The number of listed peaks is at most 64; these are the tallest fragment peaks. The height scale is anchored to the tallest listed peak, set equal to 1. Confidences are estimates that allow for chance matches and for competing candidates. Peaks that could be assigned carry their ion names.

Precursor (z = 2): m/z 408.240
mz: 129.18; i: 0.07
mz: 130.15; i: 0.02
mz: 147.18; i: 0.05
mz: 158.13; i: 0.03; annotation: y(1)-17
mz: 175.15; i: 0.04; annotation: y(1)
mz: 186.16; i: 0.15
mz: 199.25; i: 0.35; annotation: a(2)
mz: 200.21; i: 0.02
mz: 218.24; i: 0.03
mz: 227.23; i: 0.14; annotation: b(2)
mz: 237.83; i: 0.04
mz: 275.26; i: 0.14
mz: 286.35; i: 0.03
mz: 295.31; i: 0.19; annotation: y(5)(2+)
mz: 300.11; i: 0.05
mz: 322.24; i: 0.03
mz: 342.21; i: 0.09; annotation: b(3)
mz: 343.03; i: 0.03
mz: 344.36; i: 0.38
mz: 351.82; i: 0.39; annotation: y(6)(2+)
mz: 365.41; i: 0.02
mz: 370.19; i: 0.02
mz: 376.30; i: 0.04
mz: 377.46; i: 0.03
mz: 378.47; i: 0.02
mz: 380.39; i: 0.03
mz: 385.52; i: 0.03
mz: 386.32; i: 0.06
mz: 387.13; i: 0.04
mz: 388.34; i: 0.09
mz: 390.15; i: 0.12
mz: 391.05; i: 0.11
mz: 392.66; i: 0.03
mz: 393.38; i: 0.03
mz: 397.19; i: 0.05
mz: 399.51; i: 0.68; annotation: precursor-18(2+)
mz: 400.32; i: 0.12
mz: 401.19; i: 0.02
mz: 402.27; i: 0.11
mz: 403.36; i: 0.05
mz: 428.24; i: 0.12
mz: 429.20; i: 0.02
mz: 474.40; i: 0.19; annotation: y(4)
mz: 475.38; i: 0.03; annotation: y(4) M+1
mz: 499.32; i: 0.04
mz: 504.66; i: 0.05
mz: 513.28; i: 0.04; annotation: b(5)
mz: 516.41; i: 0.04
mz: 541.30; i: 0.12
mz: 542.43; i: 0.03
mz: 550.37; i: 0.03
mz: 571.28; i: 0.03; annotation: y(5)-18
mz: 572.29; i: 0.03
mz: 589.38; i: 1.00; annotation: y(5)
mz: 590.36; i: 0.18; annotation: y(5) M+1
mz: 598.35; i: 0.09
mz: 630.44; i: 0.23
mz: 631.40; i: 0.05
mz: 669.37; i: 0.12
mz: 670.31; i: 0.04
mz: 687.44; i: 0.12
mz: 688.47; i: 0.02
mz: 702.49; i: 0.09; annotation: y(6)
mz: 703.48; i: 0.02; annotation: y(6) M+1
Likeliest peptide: ILDGNKR
Reliability: 0.98
Runners-up: nothing close
Modified residues: none
Formula: C34H62N12O11
Explained intensity: 52%
Backbone bonds with an ion: 5 of 6
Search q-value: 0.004
From protein: Transportin-2 (Tnpo2, Q99LG2)
Residues: 486-492
Organism: Mus musculus

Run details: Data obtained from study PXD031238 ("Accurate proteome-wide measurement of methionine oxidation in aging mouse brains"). The analysed material came from Mus musculus. Recorded for this sample: strain: C57BL/6; material: brain cortex. The digest was prepared with trypsin. Which instrument and fragmentation? Orbitrap Fusion Lumos and CID. Fragments were measured at unit resolution, so match them within 0.5 m/z.